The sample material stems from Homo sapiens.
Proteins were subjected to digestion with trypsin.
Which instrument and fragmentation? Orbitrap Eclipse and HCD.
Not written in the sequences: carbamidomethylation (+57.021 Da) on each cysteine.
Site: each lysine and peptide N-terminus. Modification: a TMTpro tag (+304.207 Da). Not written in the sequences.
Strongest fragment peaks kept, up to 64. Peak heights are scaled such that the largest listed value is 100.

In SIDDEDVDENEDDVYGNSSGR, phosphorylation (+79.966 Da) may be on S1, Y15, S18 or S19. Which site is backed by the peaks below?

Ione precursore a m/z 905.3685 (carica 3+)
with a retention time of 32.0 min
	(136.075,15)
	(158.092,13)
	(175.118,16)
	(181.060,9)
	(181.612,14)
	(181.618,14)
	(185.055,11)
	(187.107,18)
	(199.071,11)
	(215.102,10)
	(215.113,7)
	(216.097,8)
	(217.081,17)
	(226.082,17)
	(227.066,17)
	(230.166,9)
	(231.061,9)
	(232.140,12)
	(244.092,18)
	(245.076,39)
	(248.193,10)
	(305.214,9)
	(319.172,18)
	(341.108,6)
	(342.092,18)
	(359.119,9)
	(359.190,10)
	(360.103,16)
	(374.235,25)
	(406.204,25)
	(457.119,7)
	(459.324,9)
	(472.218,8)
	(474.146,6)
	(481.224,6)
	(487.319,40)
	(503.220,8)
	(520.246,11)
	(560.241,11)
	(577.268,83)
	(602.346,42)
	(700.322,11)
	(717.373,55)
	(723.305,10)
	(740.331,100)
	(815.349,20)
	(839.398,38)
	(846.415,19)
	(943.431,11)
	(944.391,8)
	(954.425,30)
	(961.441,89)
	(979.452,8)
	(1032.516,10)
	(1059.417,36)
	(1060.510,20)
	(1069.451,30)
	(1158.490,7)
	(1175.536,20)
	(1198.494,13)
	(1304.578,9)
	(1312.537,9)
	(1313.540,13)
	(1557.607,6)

S1 bears the modification, and the peptide is S(+79.97)IDDEDVDENEDDVYGNSSGR. When tested against y7 at 740.331, y8 at 839.398 and b6 at 1059.417, the placement at S1 holds and the placement at Y15 does not. For y6 at 577.268, y7 at 740.331 and y8 at 839.398, S1 gives a match and placement on S18 gives none. The assignment to S1 agrees with y6 at 577.268, y7 at 740.331 and y8 at 839.398, while the assignment to S19 does not.

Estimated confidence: 0.99
Marked peaks:
Imm-Y	136.075
y1-NH3	158.092
y1	175.118
int. DV-CO	187.107
int. DV	215.102
y2-NH3	215.113
int. EN-CO	216.097
int. DE-CO	217.081
int. EN-H2O	226.082
int. DE-H2O	227.066
int. DD	231.061
y2	232.140
int. EN	244.092
int. DE	245.076
intact tag	305.214
y3	319.172
int. DEN-H2O	341.108
int. DDE-H2O	342.092
int. DEN	359.119
int. DDE	360.103
y4	406.204
int. NEDD	474.146
b2-H3PO4	487.319
y5-NH3	503.220
y5	520.246
y6-NH3	560.241
y6	577.268
b3-H3PO4	602.346
b3	700.322
b4-H3PO4	717.373
y7-NH3	723.305
y7	740.331
b4	815.349
y8	839.398
b5-H3PO4	846.415
b5	944.391
y9	954.425
b6-H3PO4	961.441
b6	1059.417
b7-H3PO4	1060.510
y10	1069.451
b7	1158.490
b8-H3PO4	1175.536
y11	1198.494
b9-H3PO4	1304.578
y12	1312.537
y12 isotope	1313.540